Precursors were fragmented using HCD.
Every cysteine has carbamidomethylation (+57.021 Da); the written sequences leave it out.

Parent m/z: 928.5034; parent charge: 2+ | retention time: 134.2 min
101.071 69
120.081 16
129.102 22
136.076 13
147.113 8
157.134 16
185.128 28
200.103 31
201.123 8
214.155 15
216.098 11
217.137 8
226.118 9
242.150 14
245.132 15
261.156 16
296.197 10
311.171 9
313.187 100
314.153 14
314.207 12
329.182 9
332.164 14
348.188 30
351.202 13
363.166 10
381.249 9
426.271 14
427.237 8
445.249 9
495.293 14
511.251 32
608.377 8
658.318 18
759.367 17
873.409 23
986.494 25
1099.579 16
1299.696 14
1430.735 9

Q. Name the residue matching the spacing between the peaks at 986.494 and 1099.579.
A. The two peaks differ by 113.085; this matches leucine or isoleucine (L/I), residue mass 113.084.

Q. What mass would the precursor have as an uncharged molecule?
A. It is 1854.992 Da, since (m/z − 1.00728) × 2 gives that value.

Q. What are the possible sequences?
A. IAQLMSLIINTFYSNK - 0.99

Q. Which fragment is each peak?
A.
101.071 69 immonium Q
120.081 16 immonium F
129.102 22 y1-H2O
136.076 13 immonium Y
147.113 8 y1
157.134 16 a2
185.128 28 b2
200.103 31 internal-AQ
201.123 8 internal-SL
214.155 15 internal-QL-CO
216.098 11 internal-NT
217.137 8 internal-LM-CO
226.118 9 unassigned
242.150 14 internal-QL
245.132 15 internal-LM
261.156 16 y2
296.197 10 internal-SLI-H2O
311.171 9 internal-INT-H2O
313.187 100 b3
314.153 14 internal-LMS-H2O
314.207 12 internal-SLI
329.182 9 internal-INT
332.164 14 internal-LMS
348.188 30 y3
351.202 13 unassigned
363.166 10 internal-NTF
381.249 9 unassigned
426.271 14 b4
427.237 8 unassigned
445.249 9 internal-LMSL
495.293 14 unassigned
511.251 32 y4
608.377 8 unassigned
658.318 18 y5
759.367 17 y6
873.409 23 y7
986.494 25 y8
1099.579 16 y9
1299.696 14 y11
1430.735 9 y12